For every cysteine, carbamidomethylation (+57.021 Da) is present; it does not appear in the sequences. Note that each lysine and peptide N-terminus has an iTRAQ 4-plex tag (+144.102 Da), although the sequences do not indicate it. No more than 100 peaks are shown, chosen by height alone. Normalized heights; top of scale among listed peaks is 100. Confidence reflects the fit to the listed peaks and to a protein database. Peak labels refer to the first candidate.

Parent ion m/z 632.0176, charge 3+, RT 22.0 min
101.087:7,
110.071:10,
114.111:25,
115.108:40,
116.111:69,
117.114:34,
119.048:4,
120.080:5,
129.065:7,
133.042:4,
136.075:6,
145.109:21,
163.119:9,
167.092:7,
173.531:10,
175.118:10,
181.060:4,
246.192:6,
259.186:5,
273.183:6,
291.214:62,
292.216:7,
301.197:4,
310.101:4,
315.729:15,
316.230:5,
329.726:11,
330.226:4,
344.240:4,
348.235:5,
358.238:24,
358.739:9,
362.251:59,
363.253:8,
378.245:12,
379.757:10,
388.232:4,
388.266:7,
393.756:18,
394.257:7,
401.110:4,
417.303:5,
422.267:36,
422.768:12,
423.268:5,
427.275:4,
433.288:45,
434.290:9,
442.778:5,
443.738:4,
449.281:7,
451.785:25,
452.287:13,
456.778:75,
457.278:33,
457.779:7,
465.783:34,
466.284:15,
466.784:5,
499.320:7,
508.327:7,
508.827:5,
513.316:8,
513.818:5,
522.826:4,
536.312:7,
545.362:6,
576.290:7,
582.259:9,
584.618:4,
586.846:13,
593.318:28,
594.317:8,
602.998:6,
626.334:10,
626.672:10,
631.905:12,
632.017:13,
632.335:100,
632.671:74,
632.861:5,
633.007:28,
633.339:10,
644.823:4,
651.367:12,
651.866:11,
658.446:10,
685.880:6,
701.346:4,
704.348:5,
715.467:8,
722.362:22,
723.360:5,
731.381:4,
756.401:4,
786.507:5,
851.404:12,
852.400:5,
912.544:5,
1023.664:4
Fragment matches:
456.778,b7-H2O^2
116.111,reporter ion
291.214,y1
362.251,y2
433.288,y3
115.108,reporter ion
422.267,b6^2
117.114,reporter ion
465.783,b7^2
457.278,b7-H2O^2 isotope
593.318,y4
114.111,reporter ion
358.238,b4^2
722.362,y5
145.109,whole tag
393.756,b5^2
466.284,b7^2 isotope
586.846,b9^2
632.017,precursor^3
422.768,b6^2 isotope
851.404,y6
651.367,b10^2
329.726,b3^2
651.866,b10^2 isotope
658.446,b3
358.739,b4^2 isotope
434.290,y3 isotope
363.253,y2 isotope
513.316,b8-H2O^2
594.317,y4 isotope
715.467,b4
292.216,y1 isotope
394.257,b5^2 isotope
576.290,y4-NH3
129.065,internal-GA
457.779,b7-H2O^2 2nd isotope
545.362,b2
273.183,b2^2
723.360,y5 isotope
423.268,b6^2 2nd isotope
704.348,y5-H2O
417.303,b1
466.784,b7^2 2nd isotope
912.544,b7-H2O
852.400,y6 isotope
786.507,b5
513.818,b8-H2O^2 isotope
133.042,C(cam) immonium
731.381,b11^2
330.226,b3^2 isotope
344.240,y2-H2O
Match: KQLGAGSIEECAAK, 99%
Modified residues: only the fixed ones | Elemental formula: C72[13C]9H140N21[15N]3O25S | Monoisotopic mass: 1893.0355 Da | Bonds covered: 13 of 13 | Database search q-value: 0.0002 | Source protein: Plasminogen (PLG, P00747) | Organism: Homo sapiens | Neutral mass: 1893.031 Da

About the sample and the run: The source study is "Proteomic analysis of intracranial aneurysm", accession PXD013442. Organism of origin: Homo sapiens. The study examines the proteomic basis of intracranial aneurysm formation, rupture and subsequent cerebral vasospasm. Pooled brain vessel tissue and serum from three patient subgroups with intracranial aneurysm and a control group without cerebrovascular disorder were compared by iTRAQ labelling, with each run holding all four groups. The sample was digested using trypsin. The mass spectrometer used was LTQ Orbitrap, with HCD as the fragmentation method.